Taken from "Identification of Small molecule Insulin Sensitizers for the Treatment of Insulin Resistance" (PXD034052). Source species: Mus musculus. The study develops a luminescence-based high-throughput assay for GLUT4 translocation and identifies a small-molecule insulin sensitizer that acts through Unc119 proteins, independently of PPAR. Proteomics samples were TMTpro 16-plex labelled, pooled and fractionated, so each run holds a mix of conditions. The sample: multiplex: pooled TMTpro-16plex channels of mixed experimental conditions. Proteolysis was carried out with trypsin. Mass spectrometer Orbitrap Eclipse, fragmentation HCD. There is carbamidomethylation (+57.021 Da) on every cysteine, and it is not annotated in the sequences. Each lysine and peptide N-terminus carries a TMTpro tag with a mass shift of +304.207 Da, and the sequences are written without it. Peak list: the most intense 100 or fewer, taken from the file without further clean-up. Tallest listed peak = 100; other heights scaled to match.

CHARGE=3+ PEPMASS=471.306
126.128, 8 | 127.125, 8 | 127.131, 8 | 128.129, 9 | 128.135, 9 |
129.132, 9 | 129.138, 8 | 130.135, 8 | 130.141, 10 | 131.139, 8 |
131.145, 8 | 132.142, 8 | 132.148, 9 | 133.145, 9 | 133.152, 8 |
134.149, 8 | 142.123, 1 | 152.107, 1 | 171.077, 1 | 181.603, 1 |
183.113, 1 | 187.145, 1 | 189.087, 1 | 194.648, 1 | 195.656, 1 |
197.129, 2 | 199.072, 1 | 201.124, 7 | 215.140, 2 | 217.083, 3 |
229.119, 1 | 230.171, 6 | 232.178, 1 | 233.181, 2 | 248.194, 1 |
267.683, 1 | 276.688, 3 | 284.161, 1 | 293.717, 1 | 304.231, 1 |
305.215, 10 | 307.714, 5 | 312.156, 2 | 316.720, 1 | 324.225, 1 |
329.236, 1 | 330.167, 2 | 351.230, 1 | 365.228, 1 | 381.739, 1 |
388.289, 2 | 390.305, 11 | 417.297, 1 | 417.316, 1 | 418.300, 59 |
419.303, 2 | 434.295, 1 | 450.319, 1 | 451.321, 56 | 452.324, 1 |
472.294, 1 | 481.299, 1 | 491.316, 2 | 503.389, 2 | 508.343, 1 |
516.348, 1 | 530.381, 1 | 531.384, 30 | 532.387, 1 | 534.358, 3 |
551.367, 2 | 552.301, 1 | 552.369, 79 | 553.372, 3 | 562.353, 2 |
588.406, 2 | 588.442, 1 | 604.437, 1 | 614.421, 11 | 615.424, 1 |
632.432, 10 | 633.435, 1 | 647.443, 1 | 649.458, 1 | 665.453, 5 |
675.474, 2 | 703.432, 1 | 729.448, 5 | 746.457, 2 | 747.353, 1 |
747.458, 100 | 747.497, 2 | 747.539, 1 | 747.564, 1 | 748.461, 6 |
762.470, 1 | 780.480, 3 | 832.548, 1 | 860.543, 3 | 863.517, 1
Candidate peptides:
  ILTDITK (99%)
Mods: only the fixed ones; Molecular formula: C52[13C]14H116N10[15N]4O18; Monoisotopic mass: 1410.8943 Da; Backbone bonds with an ion: 6 of 6; Organism: Mus musculus; Cleavage: one end was not made by the enzyme
Fragment annotation:
747.458  b4
552.369  y2
418.300  b1
451.321  y1
531.384  b2
390.305  a1
614.421  b3-H2O
305.215  tag ion
632.432  b3
130.141  reporter ion
128.135  reporter ion
133.145  reporter ion
132.148  reporter ion
128.129  reporter ion
129.132  reporter ion
133.152  reporter ion
130.135  reporter ion
132.142  reporter ion
127.125  reporter ion
129.138  reporter ion
134.149  reporter ion
131.139  reporter ion
131.145  reporter ion
127.131  reporter ion
126.128  reporter ion
201.124  int(DI-CO)
729.448  b4-H2O
665.453  y3
860.543  b5
276.688  y2^2
217.083  int(TD)
553.372  y2 13C
780.480  y4
534.358  y2-H2O
312.156  int(LTD-H2O)
197.129  int(LT-H2O)
330.167  int(LTD)
503.389  a2
215.140  int(LT)
419.303  b1 13C
452.324  y1 13C
832.548  a5
187.145  int(LT-CO)
647.443  y3-H2O
532.387  b2 13C
199.072  int(TD-H2O)
762.470  y4-H2O
267.683  y2-H2O^2
604.437  a3
381.739  y4-H2O^2
434.295  y1-NH3
229.119  int(DI)
189.087  int(TD-CO)
633.435  b3 13C
615.424  b3-H2O 13C
324.225  y3-H2O^2
863.517  y5-H2O